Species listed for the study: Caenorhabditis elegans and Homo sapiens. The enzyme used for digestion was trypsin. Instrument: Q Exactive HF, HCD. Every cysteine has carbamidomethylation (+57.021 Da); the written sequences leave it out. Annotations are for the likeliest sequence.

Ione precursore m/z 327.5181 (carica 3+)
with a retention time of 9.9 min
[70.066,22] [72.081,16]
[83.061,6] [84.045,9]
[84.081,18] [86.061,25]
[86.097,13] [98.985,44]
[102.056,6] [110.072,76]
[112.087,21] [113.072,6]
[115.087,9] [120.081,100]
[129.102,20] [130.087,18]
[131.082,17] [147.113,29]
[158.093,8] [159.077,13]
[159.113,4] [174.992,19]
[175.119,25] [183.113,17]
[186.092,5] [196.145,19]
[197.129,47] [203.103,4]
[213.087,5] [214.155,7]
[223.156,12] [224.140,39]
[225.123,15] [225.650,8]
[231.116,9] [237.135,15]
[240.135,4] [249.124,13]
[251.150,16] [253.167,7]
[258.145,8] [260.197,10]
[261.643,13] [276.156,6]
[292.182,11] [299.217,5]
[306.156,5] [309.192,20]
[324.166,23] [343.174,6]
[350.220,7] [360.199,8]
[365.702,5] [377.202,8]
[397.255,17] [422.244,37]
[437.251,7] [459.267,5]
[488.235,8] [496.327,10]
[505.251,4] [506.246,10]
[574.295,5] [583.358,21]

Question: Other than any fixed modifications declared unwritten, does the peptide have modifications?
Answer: Nope.

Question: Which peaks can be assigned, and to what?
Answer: 175.119: y1, 360.199: y3, 459.267: y4, 574.295: y5, 365.702: y6^2, 422.244: y7^2, 251.150: b2, 261.643: b4^2, 158.093: y1-NH3, 343.174: y3-NH3, 505.251: b4-NH3, 223.156: a2, 72.081: imm(V), 86.097: imm(L/I), 110.072: imm(H), 112.087: imm(R-NH3)

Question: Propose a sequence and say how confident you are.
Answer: HLRDVNAR [high]

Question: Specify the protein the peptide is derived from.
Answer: Large ribosomal subunit protein eL37 (rpl-37.2, P49622, Caenorhabditis elegans), residues 66 to 73; number of other genes with the same peptide: 1.